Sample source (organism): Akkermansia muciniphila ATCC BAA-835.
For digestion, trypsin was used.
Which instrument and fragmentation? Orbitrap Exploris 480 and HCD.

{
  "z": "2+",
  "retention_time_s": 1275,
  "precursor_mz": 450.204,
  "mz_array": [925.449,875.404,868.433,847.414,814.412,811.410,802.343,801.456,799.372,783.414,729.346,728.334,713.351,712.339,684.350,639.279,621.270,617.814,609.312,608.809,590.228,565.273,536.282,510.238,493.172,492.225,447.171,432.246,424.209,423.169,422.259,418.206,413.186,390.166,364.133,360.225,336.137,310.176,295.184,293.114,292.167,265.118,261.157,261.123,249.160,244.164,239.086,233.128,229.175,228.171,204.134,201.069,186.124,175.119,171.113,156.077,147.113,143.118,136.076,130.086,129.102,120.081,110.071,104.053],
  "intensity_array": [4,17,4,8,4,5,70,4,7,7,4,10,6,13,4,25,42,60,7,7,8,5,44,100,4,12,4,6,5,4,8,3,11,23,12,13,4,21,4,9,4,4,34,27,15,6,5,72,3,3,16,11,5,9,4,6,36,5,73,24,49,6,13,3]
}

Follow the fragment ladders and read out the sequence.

The precursor appears at m/z 450.204 with charge 2+; its neutral mass is 898.393 Da.

y series, reading in from the C-terminus, initial value water plus a proton (19.018):
y1 147.113: +128.095 = K
y2 310.176: +163.063 = Y
y3 413.186: +103.010 = C
y4 510.238: +97.052 = P
y5 639.279: +129.041 = E
y6 802.343: +163.064 = Y
From the final y ion to the whole peptide (MH+): 97.06 = P

Series: b; read from: N-terminus; start: a proton (1.007):
b2 261.123: +260.116 = tentatively L/I + M(+15.99), or P + Y, order unknown
b3 390.166: +129.043 = E
b5 590.228: +200.062 = tentatively A + E, or C + P, order unknown
Gap from the last b ion to MH+ - H2O: 291.16 = tentatively K + Y, order unknown

It matches PYEPCYK, which is 898.389 Da by calculation.

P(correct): 0.99
Fragment annotation:
510.238  y4
136.076  Imm-Y
233.128  a2
802.343  y6
129.102  y1-H2O
621.270  y5-H2O
147.113  y1
261.123  b2
639.279  y5
130.086  y1-NH3
390.166  b3
310.176  y2
492.225  y4-H2O
364.133  int(PCY)
413.186  y3
201.069  int(PC)
293.114  int(YE)
590.228  b5
292.167  y2-H2O
265.118  int(YE-CO)
493.172  int(YEPC)